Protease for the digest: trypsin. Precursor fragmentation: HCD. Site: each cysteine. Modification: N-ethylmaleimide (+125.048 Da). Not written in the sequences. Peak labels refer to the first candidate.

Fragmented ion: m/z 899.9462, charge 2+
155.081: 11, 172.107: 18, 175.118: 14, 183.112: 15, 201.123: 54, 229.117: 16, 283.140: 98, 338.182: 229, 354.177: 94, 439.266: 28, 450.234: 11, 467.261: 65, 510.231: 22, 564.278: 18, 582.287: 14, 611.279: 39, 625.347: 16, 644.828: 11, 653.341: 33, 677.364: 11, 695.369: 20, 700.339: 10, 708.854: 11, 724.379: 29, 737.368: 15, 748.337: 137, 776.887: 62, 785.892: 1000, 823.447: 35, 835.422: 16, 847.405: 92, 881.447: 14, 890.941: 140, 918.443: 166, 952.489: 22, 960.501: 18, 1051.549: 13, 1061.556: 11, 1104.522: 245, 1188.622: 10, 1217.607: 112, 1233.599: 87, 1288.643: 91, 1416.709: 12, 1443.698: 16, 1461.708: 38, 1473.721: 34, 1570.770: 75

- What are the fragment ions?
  {"y1+ +R": 175.118, "y2+ +Y": 338.182, "y4+ +GD": 510.231, "y5+ +T": 611.279, "y6+ +H": 748.337, "y7+ +V": 847.405, "y8+ +A": 918.443, "y9+ +W": 1104.522, "y10+ +L": 1217.607, "y11+ +A": 1288.643, "y11++": 644.828, "y12+ +Q": 1416.709, "y12++": 708.854, "y13+ +G": 1473.721, "y13++": 737.368, "y14+ +P": 1570.770, "y14++": 785.892, "y15++ +V": 835.422, "b2+ +EV": 229.117, "b6+": 582.287, "b7+ +L": 695.369, "b8+ +W": 881.447, "b9+ +A": 952.489, "b10+ +V": 1051.549, "b11+ +H": 1188.622, "b14+ +TGD": 1461.708, "y12-NH3++": 700.339, "y14-H2O++": 776.887, "b6-H2O+": 564.278, "b7-H2O+": 677.364, "b14-H2O+": 1443.698, "a2+": 201.123, "precursor-H2O++": 890.941, "internal PG": 155.081, "internal PGQ": 283.140, "internal PGQA": 354.177, "internal PGQAL": 467.261, "internal PGQALW": 653.341}

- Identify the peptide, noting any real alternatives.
  EVPGQALWAVHTGDYR
Confidence: very strong

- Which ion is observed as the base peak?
  m/z 785.892 is assigned as y14++, that is, the last 14 residues (PGQALWAVHTGDYR), charge 2+.

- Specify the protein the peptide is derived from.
  DEAD/DEAH box helicase (AAT19DRAFT_8680, A0A2T0AHZ2, Rhodotorula toruloides), residues 1062 to 1077; it is shared, with other genes numbering 3.

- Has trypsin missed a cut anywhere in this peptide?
  None present.

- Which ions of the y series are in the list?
  y1, y2, y4, y5, y6, y7, y8, y9, y10, y11, y12, y13, y14 and y15.